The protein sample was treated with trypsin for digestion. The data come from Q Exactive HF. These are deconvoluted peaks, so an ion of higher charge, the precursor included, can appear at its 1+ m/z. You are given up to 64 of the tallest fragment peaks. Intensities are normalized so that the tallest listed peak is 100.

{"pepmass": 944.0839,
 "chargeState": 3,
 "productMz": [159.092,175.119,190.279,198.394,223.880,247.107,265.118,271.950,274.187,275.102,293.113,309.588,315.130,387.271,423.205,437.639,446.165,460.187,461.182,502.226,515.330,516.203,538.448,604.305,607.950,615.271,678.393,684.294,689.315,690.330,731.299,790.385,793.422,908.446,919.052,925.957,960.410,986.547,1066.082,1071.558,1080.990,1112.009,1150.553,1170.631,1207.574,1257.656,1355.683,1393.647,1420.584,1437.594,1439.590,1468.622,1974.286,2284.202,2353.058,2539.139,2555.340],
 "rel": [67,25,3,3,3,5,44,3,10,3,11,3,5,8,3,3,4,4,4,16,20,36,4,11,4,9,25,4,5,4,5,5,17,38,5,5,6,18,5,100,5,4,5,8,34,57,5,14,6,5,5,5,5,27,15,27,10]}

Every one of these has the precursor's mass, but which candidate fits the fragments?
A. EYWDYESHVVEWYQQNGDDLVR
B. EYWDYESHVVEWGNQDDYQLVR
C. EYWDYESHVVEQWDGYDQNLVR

Select B (EYWDYESHVVEWGNQDDYQLVR). Matched ions (b and y): 7 for A, 12 for B and 6 for C.

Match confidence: 99%
Fragment matches: 175.119 y1, 274.187 y2, 387.271 y3, 515.330 y4, 678.393 y5, 793.422 y6, 908.446 y7, 1150.553 y9, 1207.574 y10, 1393.647 y11, 293.113 b2, 1437.594 b11, 275.102 b2-H2O, 461.182 b3-H2O, 265.118 a2, 159.092 imm W